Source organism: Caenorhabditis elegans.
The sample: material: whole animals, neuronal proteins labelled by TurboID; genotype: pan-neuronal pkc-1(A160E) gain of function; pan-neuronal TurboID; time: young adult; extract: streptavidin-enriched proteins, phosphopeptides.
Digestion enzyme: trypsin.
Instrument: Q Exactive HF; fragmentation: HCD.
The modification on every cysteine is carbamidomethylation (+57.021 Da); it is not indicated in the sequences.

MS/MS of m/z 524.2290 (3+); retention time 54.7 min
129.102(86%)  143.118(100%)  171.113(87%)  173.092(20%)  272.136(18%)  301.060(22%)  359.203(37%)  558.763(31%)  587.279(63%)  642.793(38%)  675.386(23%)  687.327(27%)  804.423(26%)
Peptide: VAEGS[Phospho]QDESKTPSR
Conf.: confident
Precursor mass error: -1.3 ppm | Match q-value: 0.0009 | Protein: Ubiquitin carboxyl-terminal hydrolase (usp-4, V6CJY2) | Location: 17-30 | Neutral mass: 1569.665 Da | Residues the ladder does not order: V1-A2, E3-D7, S9-T11, P12-R14
Interpreted peaks:
143.12 a_2
171.11 b_2
359.20 y_3
558.76 y_10-H3PO4++
587.28 y_11-H3PO4++
675.39 y_6
687.33 y_13-H3PO4++
804.42 y_7